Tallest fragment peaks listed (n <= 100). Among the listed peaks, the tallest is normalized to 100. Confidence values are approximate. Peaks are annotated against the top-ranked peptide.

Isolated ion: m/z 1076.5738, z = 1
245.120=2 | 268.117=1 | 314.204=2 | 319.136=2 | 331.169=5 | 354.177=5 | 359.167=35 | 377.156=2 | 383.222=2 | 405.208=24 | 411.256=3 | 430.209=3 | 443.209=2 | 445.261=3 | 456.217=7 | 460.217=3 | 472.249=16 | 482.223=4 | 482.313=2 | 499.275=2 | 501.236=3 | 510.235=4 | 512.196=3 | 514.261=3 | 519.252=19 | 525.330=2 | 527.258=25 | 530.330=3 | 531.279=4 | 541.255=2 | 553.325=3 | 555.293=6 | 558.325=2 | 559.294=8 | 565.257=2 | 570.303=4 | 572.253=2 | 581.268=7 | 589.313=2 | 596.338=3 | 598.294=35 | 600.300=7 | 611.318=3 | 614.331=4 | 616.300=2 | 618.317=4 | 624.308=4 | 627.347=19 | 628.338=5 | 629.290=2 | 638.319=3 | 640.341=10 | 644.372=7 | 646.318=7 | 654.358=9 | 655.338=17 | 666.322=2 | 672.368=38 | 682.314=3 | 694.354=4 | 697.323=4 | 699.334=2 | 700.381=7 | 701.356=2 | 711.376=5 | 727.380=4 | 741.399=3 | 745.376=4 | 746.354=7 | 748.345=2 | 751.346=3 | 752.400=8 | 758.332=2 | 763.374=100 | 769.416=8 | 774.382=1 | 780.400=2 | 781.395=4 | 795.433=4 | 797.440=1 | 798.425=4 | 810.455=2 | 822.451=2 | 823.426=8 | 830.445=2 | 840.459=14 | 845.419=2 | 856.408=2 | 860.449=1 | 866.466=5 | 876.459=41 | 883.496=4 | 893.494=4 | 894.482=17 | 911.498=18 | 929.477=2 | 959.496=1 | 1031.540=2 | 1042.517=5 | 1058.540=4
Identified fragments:
763.374  y_7
876.459  y_8
672.368  b_6
359.167  int. PFN
598.294  int. PFNPAA
527.258  int. PFNPA
405.208  y_4
519.252  y_5
911.498  b_9
894.482  b_9-NH3
655.338  b_6-NH3
472.249  int. LPFN
840.459  b_8
654.358  b_6-H2O
769.416  b_7
752.400  b_7-NH3
823.426  b_8-NH3
456.217  int. PFNP
746.354  y_7-NH3
644.372  a_6
354.177  int. NPAA
1058.540  parent-H2O
883.496  a_9
893.494  b_9-H2O
411.256  b_4
430.209  int. FNPA
530.330  a_5
822.451  b_8-H2O
558.325  b_5
314.204  b_3
666.322  y_6
Top candidate: TVLPFNPAAF, very strong, 99%
Molecular formula: C53H77N11O13
Error: -3.4 ppm
Backbone bonds with an ion: 8 of 9
From protein: Proteasome adapter and scaffold protein ECM29 (ECPAS, Q5VYK3)
Location: 583-592

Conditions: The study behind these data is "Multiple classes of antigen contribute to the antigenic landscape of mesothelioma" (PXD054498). The sample was prepared from Homo sapiens. The peptides were measured without protease digestion. The mass spectrometer used for acquisition was Bruker Daltonics timsTOF series.